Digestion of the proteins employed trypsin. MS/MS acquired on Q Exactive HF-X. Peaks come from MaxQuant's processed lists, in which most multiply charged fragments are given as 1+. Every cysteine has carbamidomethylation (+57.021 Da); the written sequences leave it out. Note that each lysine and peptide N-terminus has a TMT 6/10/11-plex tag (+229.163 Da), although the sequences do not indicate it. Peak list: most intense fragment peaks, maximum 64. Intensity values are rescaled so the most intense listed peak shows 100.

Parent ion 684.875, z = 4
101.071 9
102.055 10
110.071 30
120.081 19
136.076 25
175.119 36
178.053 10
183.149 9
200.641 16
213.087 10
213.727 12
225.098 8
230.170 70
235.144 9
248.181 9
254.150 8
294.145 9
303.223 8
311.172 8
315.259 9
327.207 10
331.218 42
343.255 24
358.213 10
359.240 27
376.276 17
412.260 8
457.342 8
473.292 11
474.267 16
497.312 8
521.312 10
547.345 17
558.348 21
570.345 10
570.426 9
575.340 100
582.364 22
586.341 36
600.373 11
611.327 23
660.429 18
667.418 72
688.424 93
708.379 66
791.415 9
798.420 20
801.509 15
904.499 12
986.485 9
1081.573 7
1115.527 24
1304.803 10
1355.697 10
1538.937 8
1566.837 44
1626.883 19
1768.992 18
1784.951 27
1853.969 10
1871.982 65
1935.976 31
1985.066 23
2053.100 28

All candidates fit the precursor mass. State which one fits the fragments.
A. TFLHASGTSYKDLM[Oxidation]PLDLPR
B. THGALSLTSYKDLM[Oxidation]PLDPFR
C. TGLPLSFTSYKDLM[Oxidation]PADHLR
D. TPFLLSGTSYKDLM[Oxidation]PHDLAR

D: TPFLLSGTSYKDLM[Oxidation]PHDLAR. b and y ions matched: 2 for A, 2 for B, 5 for C and 12 for D.

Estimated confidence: 0.99
Labelled peaks: y1 175.119 | y3 359.240 | y4 474.267 | y5 611.327 | y6 708.379 | y15 1935.976 | y17²⁺ 1081.573 | b1 331.218 | b3 575.340 | b4 688.424 | b5 801.509 | b12 1768.992 | y7-CH4SO 791.415 | y8-CH4SO 904.499 | y12-CH4SO 1626.883 | y14-CH4SO 1784.951 | y15-CH4SO 1871.982 | y16-CH4SO 1985.066 | a1 303.223 | a3 547.345 | a4 660.429 | int. PFL 358.213 | int. KD 473.292 | imm H 110.071 | imm F 120.081 | imm Y 136.076 | tag ion 230.170